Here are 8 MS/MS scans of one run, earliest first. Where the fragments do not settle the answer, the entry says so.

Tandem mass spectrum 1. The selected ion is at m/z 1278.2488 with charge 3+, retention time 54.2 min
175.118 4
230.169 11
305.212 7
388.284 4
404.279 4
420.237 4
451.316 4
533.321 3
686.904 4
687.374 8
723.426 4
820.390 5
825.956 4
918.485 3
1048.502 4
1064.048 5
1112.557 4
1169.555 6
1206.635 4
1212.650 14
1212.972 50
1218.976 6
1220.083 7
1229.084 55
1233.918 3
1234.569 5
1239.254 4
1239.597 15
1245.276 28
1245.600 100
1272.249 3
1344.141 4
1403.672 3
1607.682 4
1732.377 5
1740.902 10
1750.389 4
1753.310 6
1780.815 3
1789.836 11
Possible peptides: {"(+304.21)-VEEEQEADEEDVS(+79.97)EEEAESK(+304.21)EGTNK(+304.21) via the M+1 peak": "45%", "(+304.21)-VEEEQEADEEDVSEEEAES(+79.97)K(+304.21)EGTNK(+304.21) via the M+1 peak": "40%"}
The peaks do not settle the modification site.
Source protein: Thioredoxin-related transmembrane protein 1 (TMX1, Q9H3N1)
Observed mass: 3831.725 Da (M+1 peak)
What each peak is (first sequence):
ion	m/z
y1	451.316
y4	723.426
b1	404.279
b2	533.321
b6	1048.502
b8	1234.569
b11	1607.682
y14-H3PO4++	1064.048
precursor-NH3+++	1272.249
intact tag	305.212

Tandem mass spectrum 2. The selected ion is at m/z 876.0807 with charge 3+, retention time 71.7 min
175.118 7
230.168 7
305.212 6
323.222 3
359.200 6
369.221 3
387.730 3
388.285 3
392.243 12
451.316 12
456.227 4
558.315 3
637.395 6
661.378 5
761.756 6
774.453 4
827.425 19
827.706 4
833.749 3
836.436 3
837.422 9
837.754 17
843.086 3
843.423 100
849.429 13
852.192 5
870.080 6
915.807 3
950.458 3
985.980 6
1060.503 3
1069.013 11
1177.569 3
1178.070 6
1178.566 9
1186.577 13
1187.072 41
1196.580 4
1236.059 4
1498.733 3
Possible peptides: {"(+304.21)-SPS(+79.97)ASSLSSMSSVASSVSSRPSR via the M+1 peak": "10%", "(+304.21)-SPSAS(+79.97)SLSSMSSVASSVSSRPSR via the M+1 peak": "5%", "(+304.21)-SPSASSLSSMSSVASSVS(+79.97)SRPSR via the M+1 peak": "5%", "(+304.21)-SPSASSLSSMSSVASSVSS(+79.97)RPSR via the M+1 peak": "5%"}
The peaks do not settle the modification site.
Observed mass: 2625.220 Da (M+1 peak)
What each peak is (first sequence):
ion	m/z
y1	175.118
y3	359.200
b1	392.243
b3-H3PO4	558.315
precursor-H3PO4+++	843.086
precursor-NH3+++	870.080
intact tag	305.212
precursor-H3PO4+++ M+1	843.423

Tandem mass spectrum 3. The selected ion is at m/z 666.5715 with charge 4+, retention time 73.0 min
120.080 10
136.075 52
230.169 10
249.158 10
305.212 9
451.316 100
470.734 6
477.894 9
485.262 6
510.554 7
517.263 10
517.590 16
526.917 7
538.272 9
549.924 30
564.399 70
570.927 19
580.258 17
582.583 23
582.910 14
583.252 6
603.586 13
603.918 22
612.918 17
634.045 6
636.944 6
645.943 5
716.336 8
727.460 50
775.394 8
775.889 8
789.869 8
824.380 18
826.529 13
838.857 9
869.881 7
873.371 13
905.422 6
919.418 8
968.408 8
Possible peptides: {"(+304.21)-S(+79.97)RSRS(+79.97)PHEAGFC(+57.02)VYLK(+304.21) via the M+1 peak": "45%", "(+304.21)-SRS(+79.97)RS(+79.97)PHEAGFC(+57.02)VYLK(+304.21) via the M+1 peak": "30%", "(+304.21)-S(+79.97)RS(+79.97)RSPHEAGFC(+57.02)VYLK(+304.21) via the M+1 peak": "10%"}
The peaks do not settle the modification site.
Observed mass: 2662.257 Da (M+1 peak)
What each peak is (first sequence):
ion	m/z
y1	451.316
y2	564.399
y3	727.460
y4	826.529
b10+++	510.554
b11++	838.857
b12+++	612.918
b13++	968.408
b13+++	645.943
b5-H3PO4++	470.734
b10-H3PO4++	716.336
b11-H3PO4++	789.869
b12-H3PO4++	869.881
b13-H3PO4++	919.418
F immonium	120.080
Y immonium	136.075
intact tag	305.212

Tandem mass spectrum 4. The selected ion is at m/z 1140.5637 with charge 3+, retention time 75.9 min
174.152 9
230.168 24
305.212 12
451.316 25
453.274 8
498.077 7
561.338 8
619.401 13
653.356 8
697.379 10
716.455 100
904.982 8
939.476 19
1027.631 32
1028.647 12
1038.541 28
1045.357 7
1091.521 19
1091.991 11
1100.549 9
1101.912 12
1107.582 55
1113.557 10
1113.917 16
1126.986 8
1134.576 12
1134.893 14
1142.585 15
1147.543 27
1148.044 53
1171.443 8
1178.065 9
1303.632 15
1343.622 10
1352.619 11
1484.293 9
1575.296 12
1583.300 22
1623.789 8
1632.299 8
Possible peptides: {"(+304.21)-TQYNQVPSEDFERTPQS(+79.97)PTLPPAK(+304.21) via the M+1 peak": "50%", "(+304.21)-TQYNQVPS(+79.97)EDFERTPQ(+0.98)SPTLPPAK(+304.21)": "15%", "(+304.21)-TQYNQVPS(+79.97)EDFERTPQSPTLPPAK(+304.21) via the M+1 peak": "10%", "(+304.21)-TQYNQVPSEDFERT(+79.97)PQSPTLPPAK(+304.21) via the M+1 peak": "10%"}
Source protein: Coxsackievirus and adenovirus receptor (CXADR, P78310)
Observed mass: 3418.669 Da (M+1 peak)
What each peak is (first sequence):
ion	m/z
y1	451.316
y3	619.401
y4	716.455
y7	1027.631
b3	697.379
b5	939.476
b6	1038.541
b17-H3PO4++	1147.543
b20-NH3++	1343.622
precursor-H3PO4+++	1107.582
precursor-NH3+++	1134.576
intact tag	305.212
b17-H3PO4++ M+1	1148.044

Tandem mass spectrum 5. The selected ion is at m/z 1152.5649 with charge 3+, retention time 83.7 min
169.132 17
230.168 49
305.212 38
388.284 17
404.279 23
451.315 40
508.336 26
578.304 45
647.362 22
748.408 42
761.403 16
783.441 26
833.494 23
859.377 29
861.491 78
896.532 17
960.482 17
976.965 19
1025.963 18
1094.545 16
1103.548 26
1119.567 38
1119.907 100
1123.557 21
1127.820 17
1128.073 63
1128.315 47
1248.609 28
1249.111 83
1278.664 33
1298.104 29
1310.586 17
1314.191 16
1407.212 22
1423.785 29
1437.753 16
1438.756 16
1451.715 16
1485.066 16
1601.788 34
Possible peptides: {"(+304.21)-TGDLGIPPNPEDRSPS(+79.97)PEPIYNSEGK(+304.21) via the M+1 peak": "50%", "(+304.21)-TGDLGIPPNPEDRS(+79.97)PSPEPIYNSEGK(+304.21) via the M+1 peak": "35%"}
The peaks do not settle the modification site.
Observed mass: 3454.673 Da (M+1 peak)
What each peak is (first sequence):
ion	m/z
y1	451.315
y2	508.336
b3	578.304
b5	748.408
b6	861.491
y20-H3PO4++	1248.609
b16-H3PO4++	960.482
a6	833.494
precursor-H3PO4+++	1119.567
intact tag	305.212
precursor-H3PO4+++ M+1	1119.907
y20-H3PO4++ M+1	1249.111

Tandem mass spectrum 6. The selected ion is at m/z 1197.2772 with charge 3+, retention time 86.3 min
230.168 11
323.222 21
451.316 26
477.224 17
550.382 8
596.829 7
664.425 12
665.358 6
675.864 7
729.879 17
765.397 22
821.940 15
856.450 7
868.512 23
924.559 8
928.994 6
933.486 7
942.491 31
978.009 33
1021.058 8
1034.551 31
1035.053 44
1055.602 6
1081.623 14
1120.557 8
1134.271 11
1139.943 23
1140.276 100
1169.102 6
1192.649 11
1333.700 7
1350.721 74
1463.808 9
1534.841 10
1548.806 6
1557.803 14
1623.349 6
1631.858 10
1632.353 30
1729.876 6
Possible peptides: {"(+304.21)-VM(+15.99)GPLIFNASIMTDLVRY(+79.97)TRQGLHWLR via the M+2 peak": "25%", "(+304.21)-VM(+15.99)GPLIFNASIMT(+79.97)DLVRYTRQGLHWLR via the M+2 peak": "20%", "(+304.21)-VM(+15.99)GPLIFNASIMTDLVRYT(+79.97)RQGLHWLR via the M+2 peak": "10%", "(+304.21)-VM(+15.99)GPLIFNASIMT(+79.97)DLVRYTRQ(+0.98)GLHWLR via the M+1 peak": "5%"}
Observed mass: 3588.810 Da (M+2 peak)
What each peak is (first sequence):
ion	m/z
b8	1192.649
b10	1350.721
b11	1463.808
b24++	1557.803
b10-NH3	1333.700
b24-H2O++	1548.806

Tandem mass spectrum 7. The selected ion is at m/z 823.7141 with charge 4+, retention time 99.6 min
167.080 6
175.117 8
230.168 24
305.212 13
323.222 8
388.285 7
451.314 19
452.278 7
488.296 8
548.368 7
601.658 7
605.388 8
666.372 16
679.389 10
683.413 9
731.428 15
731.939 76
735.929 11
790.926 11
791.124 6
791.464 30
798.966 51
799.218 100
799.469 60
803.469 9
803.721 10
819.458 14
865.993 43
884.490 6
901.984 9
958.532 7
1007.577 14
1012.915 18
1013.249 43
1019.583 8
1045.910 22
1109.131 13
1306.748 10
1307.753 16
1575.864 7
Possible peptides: {"(+304.21)-FVDK(+304.21)YSISLS(+79.97)PPEQQK(+304.21)K(+304.21) via the M+1 peak": "75%", "(+304.21)-FVDK(+304.21)YSIS(+79.97)LSPPEQQK(+304.21)K(+304.21) via the M+1 peak": "10%"}
The peaks do not settle the modification site.
Source protein: Arf-GAP with coiled-coil, ANK repeat and PH domain-containing protein 2 (ACAP2, Q15057)
Observed mass: 3290.827 Da (M+1 peak)
What each peak is (first sequence):
ion	m/z
y1	451.314
y6++	683.413
y7++	731.939
y7+++	488.296
b1	452.278
b3	666.372
b7++	731.428
b10-H3PO4++	865.993
precursor-H3PO4++++	798.966
intact tag	305.212
precursor-H3PO4++++ M+1	799.218
precursor-H3PO4++++ M+2	799.469

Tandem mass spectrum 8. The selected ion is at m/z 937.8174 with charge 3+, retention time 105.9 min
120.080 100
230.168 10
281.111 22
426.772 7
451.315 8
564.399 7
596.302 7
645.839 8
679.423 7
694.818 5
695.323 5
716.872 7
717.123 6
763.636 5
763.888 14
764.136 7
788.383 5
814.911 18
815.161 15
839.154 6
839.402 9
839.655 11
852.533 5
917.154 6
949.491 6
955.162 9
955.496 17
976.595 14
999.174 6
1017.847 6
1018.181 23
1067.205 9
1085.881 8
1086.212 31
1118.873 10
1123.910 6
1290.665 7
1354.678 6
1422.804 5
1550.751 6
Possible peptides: {"(+304.21)-RSLSMDS(+79.97)QVPVYSPSIDLK(+304.21) via the M+1 peak": "60%", "(+304.21)-RSLS(+79.97)MDSQVPVYSPSIDLK(+304.21) via the M+1 peak": "15%", "(+304.21)-RS(+79.97)LSMDSQVPVYSPSIDLK(+304.21) via the M+1 peak": "15%"}
The peaks do not settle the modification site.
Source protein: Zinc finger and BTB domain-containing protein 21 (ZBTB21, Q9ULJ3)
Observed mass: 2810.430 Da (M+1 peak)
What each peak is (first sequence):
ion	m/z
y1	451.315
y2	564.399
y3	679.423
y6	976.595
y10	1422.804
b8-H3PO4++	596.302
b9-H3PO4	1290.665
b9-H3PO4++	645.839

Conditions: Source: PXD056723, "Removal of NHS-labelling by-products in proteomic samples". The study covers Homo sapiens and Bos taurus. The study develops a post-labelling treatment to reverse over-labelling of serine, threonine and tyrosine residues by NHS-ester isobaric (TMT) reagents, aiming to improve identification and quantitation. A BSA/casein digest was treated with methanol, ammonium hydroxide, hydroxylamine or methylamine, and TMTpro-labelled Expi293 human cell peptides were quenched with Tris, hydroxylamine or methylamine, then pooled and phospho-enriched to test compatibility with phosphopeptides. Sample details: strain: Expi293; material: cell line tryptic peptides; treatment: pooled quench conditions; extract: phosphopeptide enriched (Zr IMAC); pooled channels: Tris, hydroxylamine, methylamine quench. Protease used: trypsin. The fragmentation method was HCD, and the measurements were made on Orbitrap Ascend.